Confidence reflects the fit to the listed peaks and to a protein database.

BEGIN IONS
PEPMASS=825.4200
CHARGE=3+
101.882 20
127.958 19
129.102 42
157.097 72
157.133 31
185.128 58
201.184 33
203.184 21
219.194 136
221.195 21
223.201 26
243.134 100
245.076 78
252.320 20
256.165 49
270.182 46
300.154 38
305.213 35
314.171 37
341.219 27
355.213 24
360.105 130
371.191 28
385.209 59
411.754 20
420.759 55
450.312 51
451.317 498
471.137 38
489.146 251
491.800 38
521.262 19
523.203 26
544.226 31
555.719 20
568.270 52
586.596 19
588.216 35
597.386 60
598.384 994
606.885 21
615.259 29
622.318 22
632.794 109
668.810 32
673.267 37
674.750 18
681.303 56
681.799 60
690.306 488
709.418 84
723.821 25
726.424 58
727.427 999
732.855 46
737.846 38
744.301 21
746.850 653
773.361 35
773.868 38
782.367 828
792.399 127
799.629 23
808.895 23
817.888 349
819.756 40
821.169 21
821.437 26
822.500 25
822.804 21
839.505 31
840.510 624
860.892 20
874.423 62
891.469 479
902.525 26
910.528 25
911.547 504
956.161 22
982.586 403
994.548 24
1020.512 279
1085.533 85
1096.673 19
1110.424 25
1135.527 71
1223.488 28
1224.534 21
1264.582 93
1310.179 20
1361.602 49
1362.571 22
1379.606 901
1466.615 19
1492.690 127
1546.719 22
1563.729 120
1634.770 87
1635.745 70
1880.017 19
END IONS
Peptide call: [iTRAQ8plex]-NWEGSGGGAGSIEQIEFK[iTRAQ8plex]
ID confidence: 65%
Ion assignments: y1 451.317; y2 598.384; y3 727.427; y4 840.510; y4^2 420.759; b11 1264.582; b14 1634.770; y3-H2O 709.418; y3-H2O^2 355.213; y4-H2O 822.500; y4-H2O^2 411.754; prec-NH3^3 819.756; internal IEQ 371.191; whole tag 305.213

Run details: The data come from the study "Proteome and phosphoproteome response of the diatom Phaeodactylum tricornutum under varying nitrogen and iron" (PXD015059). Sample: Phaeodactylum tricornutum. Conditions of this sample: material: cells. Proteins were subjected to digestion with trypsin. For these measurements the instrument was LTQ Orbitrap Velos.